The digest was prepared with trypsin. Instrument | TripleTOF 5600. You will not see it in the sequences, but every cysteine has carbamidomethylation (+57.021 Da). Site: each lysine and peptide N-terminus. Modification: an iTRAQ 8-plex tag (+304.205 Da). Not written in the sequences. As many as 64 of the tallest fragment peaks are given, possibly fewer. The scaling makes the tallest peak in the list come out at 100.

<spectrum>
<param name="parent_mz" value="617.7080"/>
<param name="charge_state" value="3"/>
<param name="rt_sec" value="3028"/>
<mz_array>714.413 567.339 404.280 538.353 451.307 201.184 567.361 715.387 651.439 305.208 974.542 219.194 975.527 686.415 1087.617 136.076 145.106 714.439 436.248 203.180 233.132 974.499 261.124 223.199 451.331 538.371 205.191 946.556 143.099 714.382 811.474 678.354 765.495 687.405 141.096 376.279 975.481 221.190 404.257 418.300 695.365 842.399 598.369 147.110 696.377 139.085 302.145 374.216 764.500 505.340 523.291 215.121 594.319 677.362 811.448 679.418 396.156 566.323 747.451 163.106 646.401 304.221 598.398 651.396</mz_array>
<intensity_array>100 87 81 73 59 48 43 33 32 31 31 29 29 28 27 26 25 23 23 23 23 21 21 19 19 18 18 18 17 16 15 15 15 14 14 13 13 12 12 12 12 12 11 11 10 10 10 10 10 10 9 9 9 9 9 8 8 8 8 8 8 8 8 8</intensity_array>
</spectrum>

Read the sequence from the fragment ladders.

A precursor at m/z 617.7080 with charge 3+ means a neutral mass of 1850.102 Da.

b-ion ladder, read starting at the N-terminus, from a single proton (1.007):
b1 404.280: +403.273 = V with the terminal +304.21
b2 567.339: +163.059 = Y
b3 714.413: +147.074 = F
b4 811.474: +97.061 = P
b5 974.542: +163.068 = Y
b6 1087.617: +113.075 = L/I
From the final b ion to the whole peptide (MH+ minus water): 745.48 = a gap that this step does not resolve

That gives VYFPYL{745.48}; these steps do not settle the rest. Each L may be isoleucine.

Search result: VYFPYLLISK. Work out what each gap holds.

LISK(+304.21) weighs 745.500, for the gap of 745.48.
The whole peptide comes to 1850.117 Da, against 1850.102 measured.

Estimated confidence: high, 99%
Ions assigned: {"y2": 538.353, "y3": 651.439, "b1": 404.280, "b2": 567.339, "b3": 714.413, "b4": 811.474, "b5": 974.542, "b6": 1087.617, "a1": 376.279, "a3": 686.415, "Y immonium": 136.076}